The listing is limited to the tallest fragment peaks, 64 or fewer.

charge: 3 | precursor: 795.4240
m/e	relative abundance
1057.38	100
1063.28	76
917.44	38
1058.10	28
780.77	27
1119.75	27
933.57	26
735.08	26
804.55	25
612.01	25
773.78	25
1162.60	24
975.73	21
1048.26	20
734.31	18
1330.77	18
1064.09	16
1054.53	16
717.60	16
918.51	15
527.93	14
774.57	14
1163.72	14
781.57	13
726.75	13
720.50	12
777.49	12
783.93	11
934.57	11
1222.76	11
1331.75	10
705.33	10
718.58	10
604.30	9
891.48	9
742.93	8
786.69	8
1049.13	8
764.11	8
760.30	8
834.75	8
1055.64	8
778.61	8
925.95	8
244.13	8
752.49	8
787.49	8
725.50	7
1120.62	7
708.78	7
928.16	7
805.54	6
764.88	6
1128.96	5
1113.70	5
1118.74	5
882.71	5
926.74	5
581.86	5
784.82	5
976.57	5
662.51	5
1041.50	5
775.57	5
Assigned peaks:
604.30,y5
717.60,y6
804.55,y7
917.44,y8
1054.53,y9
1222.76,y11
612.01,y11^2
726.75,y13^2
783.93,y14^2
975.73,y17^2
1057.38,y18^2
705.33,y18^3
1113.70,y19^2
742.93,y19^3
933.57,b7
1162.60,b9
581.86,b9^2
1330.77,b11
734.31,b12^2
834.75,b14^2
1063.28,b18^2
1119.75,b19^2
1048.26,y18-18^2
725.50,b12-18^2
244.13,a2
527.93,y9^2 or b13^3
805.54,y7 isotope
918.51,y8 isotope
1055.64,y9 isotope
1163.72,b9 isotope
1331.75,b11 isotope
Best candidate: [Carbamidomethyl]-TLYVQRDQTPAHLSLSQELK (high, 85%); or other (very low, 15%)
Mods: carbamidomethylation on the N-terminus; Molecular formula: C104H170N30O34; Monoisotopic mass: 2383.2496 Da; Mass error: +0.3 ppm; Explained intensity: 64%; Bond coverage: 13 of 19; From protein: Iron-sulfur cluster assembly protein SufD (sufD, O32165); Location: 91-110; Organism: Bacillus subtilis; Neutral mass: 2383.250 Da

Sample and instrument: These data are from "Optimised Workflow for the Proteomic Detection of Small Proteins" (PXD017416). Source organism: Bacillus subtilis subsp. subtilis str. 168. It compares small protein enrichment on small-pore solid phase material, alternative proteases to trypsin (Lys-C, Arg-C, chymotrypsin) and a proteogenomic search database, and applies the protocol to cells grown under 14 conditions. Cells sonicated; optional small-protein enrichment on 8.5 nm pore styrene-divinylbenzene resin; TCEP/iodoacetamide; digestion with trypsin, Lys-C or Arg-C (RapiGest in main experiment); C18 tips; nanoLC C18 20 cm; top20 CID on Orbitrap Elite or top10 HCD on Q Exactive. Sample details: strain: 168 trp+; material: cells; extract: Lys-C digest; method: LTQ Orbitrap Elite, CID. Protease: trypsin. Peptide fragmentation: CID. MS2 resolution: low (0.5 m/z tolerance).